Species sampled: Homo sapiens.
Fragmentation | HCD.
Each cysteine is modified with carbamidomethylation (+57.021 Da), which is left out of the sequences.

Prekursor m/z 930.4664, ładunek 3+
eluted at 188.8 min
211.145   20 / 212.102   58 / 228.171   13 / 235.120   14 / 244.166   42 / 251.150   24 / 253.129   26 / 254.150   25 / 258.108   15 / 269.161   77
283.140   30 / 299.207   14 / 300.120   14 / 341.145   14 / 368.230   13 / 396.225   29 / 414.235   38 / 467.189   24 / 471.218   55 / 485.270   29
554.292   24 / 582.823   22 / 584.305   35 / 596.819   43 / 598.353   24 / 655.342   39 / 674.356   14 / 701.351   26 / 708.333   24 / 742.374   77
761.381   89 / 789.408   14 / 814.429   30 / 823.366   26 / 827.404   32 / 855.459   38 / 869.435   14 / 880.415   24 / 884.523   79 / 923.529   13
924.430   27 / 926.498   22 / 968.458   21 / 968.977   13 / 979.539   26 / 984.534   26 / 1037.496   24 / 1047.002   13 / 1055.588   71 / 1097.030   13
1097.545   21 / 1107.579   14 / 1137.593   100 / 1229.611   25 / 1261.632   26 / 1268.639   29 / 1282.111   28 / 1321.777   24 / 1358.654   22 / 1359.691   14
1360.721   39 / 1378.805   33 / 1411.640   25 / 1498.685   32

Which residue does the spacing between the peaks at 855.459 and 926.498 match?
A gap of 71.039 fits alanine (A), residue mass 71.037.

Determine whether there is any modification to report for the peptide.
Yes, this peptide carries deamidation on N8.

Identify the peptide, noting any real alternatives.
KVADALTN(+0.98)AVAHVDDMPNALSALSDLH [0.99]

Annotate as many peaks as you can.
y11 at 1137.593, b15²⁺ at 761.381, y7 at 742.374, y2 at 269.161, b11 at 1055.588, internal PN at 212.102, y4 at 471.218, b12²⁺ at 596.819, y6 at 655.342, b4 at 414.235, y8 at 855.459, y5 at 584.305, y14 at 1498.685, internal PNA at 283.140, b8 at 814.429, b5 at 485.270, b4-H2O at 396.225, y12 at 1268.639, b10 at 984.534, y20-NH3²⁺ at 1037.496, internal HVDD at 467.189, internal PNALSA at 554.292, b6 at 598.353, y2-H2O at 251.150, y9 at 926.498, b2-NH3 at 211.145, internal ADA at 258.108, b3 at 299.207, b2 at 228.171